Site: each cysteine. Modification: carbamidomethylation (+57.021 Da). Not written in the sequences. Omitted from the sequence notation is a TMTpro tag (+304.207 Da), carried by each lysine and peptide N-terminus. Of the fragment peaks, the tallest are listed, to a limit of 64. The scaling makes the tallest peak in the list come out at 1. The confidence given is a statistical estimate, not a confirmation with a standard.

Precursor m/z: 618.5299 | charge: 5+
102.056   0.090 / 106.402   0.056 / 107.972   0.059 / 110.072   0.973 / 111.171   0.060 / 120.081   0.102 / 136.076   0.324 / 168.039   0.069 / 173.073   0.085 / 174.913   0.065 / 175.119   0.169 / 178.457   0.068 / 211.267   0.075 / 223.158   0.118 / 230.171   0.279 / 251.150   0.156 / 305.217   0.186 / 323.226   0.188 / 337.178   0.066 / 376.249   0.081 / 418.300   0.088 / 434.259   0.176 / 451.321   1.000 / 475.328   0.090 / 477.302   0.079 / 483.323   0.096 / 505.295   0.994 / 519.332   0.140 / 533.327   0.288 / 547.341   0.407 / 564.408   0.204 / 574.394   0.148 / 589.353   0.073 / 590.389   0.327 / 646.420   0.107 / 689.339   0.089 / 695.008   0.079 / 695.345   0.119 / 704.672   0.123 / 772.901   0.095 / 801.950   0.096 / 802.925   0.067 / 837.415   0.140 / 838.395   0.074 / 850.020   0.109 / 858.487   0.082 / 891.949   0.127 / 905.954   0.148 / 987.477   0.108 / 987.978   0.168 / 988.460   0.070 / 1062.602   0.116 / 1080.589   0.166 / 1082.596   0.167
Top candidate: ELVSLTDHESEEHYHLTEALK
Estimated confidence: 99%
Other possibilities: none close
Monoisotopic mass: 3087.6010 Da | Mass error: +3.9 ppm | Bonds covered: 10 of 20 | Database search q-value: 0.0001 | From protein: Rho guanine nucleotide exchange factor TIAM2 (Tiam2, Q6ZPF3) | Location: 1282-1302 | Residues whose order the peaks leave open: S4-D7, H8-E11, H15-A19
Peak assignments:
102.056 immonium E
110.072 immonium H
136.076 immonium Y
305.217 intact tag
434.259 b1
451.321 y1
547.341 b2
564.408 y2
646.420 b3
772.901 b11 2+
837.415 b12 2+
905.954 b13 2+
987.477 b14 2+
987.978 b14 2+ M+1
1062.602 b7

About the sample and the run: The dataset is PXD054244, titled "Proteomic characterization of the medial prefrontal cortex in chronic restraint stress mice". Biological source: Mus musculus. Cleavage enzyme: trypsin. Instrument = Orbitrap Fusion Lumos.